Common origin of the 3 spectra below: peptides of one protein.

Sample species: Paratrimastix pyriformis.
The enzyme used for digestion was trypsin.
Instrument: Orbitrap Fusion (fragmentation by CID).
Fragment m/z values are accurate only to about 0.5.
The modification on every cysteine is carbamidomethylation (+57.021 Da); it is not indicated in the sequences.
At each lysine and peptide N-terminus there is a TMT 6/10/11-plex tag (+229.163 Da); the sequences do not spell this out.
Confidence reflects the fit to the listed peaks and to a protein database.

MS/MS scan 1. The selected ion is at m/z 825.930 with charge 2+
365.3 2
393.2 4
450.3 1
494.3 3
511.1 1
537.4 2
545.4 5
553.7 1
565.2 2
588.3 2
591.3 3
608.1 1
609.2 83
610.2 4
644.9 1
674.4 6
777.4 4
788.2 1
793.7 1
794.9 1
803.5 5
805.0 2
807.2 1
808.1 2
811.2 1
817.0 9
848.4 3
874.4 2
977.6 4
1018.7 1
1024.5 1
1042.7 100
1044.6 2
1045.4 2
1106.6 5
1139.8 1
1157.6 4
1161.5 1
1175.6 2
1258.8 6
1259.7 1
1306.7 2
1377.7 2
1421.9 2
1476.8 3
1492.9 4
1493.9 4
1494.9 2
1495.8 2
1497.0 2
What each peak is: y_5 at 545.4 | y_6 +E at 674.4 | y_7 +E at 803.5 | y_10 +PAA at 1042.7 | y_11 +D at 1157.6 | y_12 +T at 1258.8 | b_1 +Y at 393.2 | b_2 +T at 494.3 | b_3 +D at 609.2 | b_5 +PA at 777.4 | b_6 +A at 848.4 | b_7 +E at 977.6 | b_8 +E at 1106.6 | b_10 +SL at 1306.7 | b_11 +A at 1377.7 | b_12 +V at 1476.8 | b_3-18 at 591.3 | b_9-18 at 1175.6 | prec-18^2 at 817.0 | b_3+i at 610.2 | y_12+i at 1259.7
Rank 1: YTDPAAEESLAVR - 0.99

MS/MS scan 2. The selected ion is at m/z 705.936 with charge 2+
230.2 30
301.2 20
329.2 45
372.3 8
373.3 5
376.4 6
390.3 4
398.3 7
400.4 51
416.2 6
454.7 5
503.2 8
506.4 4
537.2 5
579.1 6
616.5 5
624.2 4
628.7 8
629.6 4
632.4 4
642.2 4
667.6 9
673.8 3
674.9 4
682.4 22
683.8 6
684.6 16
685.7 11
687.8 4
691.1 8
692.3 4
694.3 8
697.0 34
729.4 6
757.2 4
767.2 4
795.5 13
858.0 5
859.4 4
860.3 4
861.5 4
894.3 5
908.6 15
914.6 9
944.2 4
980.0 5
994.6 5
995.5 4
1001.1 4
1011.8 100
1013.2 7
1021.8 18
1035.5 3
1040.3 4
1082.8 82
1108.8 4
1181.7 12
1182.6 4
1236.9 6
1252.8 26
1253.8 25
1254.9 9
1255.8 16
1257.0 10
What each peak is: y_3 +SQR at 390.3 | y_4 +L at 503.2 | y_5 +L at 616.5 | y_6 +L at 729.4 | y_8 +GQ at 914.6 | y_9 +P at 1011.8 | y_9^2 at 506.4 | y_10 +A at 1082.8 | b_1 +V at 329.2 | b_2 +A at 400.4 | b_5 +PGQ at 682.4 | b_6 +L at 795.5 | b_7 +L at 908.6 | b_8 +L at 1021.8 | b_9 +S at 1108.8 | b_10 +Q at 1236.9 | y_9-17 at 994.6 | a_1 at 301.2 | a_2 at 372.3 | prec-18^2 at 697.0 | y_9-17+i at 995.5
Rank 1: VAPGQLLLSQR - 0.99

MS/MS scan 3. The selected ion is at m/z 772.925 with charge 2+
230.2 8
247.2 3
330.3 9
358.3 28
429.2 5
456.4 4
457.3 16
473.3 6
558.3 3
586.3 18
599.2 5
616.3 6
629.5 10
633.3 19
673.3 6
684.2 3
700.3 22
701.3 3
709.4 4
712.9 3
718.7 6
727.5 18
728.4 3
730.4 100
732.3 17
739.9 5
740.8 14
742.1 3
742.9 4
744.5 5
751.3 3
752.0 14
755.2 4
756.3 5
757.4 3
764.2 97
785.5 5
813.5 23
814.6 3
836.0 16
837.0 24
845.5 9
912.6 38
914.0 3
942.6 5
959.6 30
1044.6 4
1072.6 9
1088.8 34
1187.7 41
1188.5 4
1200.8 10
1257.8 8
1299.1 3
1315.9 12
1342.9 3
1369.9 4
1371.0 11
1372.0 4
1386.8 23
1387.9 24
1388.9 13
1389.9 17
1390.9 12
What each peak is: y_4 at 473.3 | y_5 +C at 633.3 | y_6 +V at 732.3 | y_7 +L at 845.5 | y_8 +N at 959.6 | y_9 +E at 1088.8 | y_10 +V at 1187.7 | b_1 +Q at 358.3 | b_2 +V at 457.3 | b_3 +E at 586.3 | b_4 +N at 700.3 | b_5 +L at 813.5 | b_6 +V at 912.6 | b_7 +C at 1072.6 | b_8 +Q at 1200.8 | b_9 +G at 1257.8 | y_4-17 at 456.4 | y_5-17 at 616.3 | y_8-17 at 942.6 | a_1 at 330.3 | a_2 at 429.2 | a_3 at 558.3 | a_5 at 785.5 | a_7 at 1044.6 | prec-18^2 at 764.2 | b_4+i at 701.3 | b_5+i at 814.6
Rank 1: QVENLVCQGLR - 0.99

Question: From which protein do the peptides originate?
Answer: Nuclear pore complex protein (PAPYR_4394, A0ABQ8UPK1).